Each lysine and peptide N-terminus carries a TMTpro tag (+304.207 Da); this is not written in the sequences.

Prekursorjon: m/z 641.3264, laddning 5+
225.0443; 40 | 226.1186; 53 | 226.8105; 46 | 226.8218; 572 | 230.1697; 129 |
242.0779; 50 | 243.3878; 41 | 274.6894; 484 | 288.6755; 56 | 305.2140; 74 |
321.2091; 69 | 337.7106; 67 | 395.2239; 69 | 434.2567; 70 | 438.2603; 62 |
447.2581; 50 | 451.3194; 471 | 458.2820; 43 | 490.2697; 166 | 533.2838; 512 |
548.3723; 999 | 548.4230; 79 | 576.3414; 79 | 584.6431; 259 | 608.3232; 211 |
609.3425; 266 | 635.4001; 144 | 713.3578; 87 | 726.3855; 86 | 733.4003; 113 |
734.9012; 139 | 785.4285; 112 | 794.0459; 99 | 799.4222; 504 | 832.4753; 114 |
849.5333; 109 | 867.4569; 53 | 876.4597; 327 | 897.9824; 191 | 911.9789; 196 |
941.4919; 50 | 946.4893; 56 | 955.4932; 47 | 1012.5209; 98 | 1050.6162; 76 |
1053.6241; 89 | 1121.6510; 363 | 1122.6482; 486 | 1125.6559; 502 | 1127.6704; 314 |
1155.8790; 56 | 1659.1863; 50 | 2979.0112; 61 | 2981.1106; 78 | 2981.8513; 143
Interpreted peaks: y2+ (548.3723) | b11++ (799.4222) | y2++ (274.6894) | y1+ (451.3194) | b13++ (876.4597) | b13+++ (584.6431) | b14+++ (608.3232) | b14++ (911.9789) | b10+++ (490.2697) | y3+ (635.4001) | b10++ (734.9012) | b16++ (1012.5209) | b17+++ (713.3578) | b10-NH3++ (726.3855) | b2+ (576.3414) | tag ion (305.2140) | y5-NH3++ (395.2239) | y4-H2O++ (337.7106) | b15-H2O++ (946.4893) | b2++ (288.6755) | b13-H2O++ (867.4569) | int. PAG (226.1186) | b9+++ (447.2581) | b15++ (955.4932)
Assignment: RDVRPPAGWEEPGASNNSGDNGSPK
Confidence: confident
Modified residues: only the fixed ones
Precursor error: -2.9 ppm
Intensity explained: 49%
Bond coverage: 12 of 24
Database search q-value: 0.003
Measured neutral mass: 3201.596 Da
Stretches of unproven order: R1-D2, V3-W9, P12-G13, S18-G22

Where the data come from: The protease used was trypsin. Instrument = Orbitrap Fusion Lumos.